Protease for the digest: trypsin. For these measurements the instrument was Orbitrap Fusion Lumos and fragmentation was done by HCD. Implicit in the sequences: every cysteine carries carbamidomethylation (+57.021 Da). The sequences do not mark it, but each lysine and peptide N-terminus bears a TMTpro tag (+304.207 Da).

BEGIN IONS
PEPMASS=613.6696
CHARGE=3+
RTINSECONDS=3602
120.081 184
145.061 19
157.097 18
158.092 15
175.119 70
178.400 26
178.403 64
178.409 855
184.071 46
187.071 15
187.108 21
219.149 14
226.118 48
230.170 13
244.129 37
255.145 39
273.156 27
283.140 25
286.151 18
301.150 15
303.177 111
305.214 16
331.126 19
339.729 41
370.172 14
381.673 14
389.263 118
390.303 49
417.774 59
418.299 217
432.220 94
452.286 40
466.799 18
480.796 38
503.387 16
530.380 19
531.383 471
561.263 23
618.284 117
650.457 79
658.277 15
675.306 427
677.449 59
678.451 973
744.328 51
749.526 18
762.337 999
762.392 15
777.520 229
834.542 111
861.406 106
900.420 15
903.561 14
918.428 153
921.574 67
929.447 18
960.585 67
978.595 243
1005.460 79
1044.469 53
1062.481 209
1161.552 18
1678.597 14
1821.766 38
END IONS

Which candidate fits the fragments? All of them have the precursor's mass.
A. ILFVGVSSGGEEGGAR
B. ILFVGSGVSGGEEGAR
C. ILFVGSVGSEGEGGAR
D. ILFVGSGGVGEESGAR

(B)
Compare the matched b and y ions: 12 for A, 20 for B, 15 for C and 14 for D.

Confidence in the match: 0.99
Assignments:
- y1, 175.12
- y3, 303.18
- y4, 432.22
- y5, 561.26
- y6, 618.28
- y7, 675.31
- y8, 762.34
- y8^2, 381.67
- y9, 861.41
- y10, 918.43
- y11, 1005.46
- y12, 1062.48
- y13, 1161.55
- b1, 418.30
- b2, 531.38
- b3, 678.45
- b4, 777.52
- b5, 834.54
- b6, 921.57
- b7, 978.60
- y1-NH3, 158.09
- y3-NH3, 286.15
- y7-NH3, 658.28
- y8-H2O, 744.33
- y10-H2O, 900.42
- y12-H2O, 1044.47
- b6-H2O, 903.56
- b7-H2O, 960.59
- a1, 390.30
- a2, 503.39
- a3, 650.46
- a4, 749.53
- int GS, 145.06
- int VG, 157.10
- int GE, 187.07
- int VS, 187.11
- int VGS-H2O, 226.12
- int VGS, 244.13
- int VGSG, 301.15
- int SGGE, 331.13
- immonium F, 120.08
- intact tag, 305.21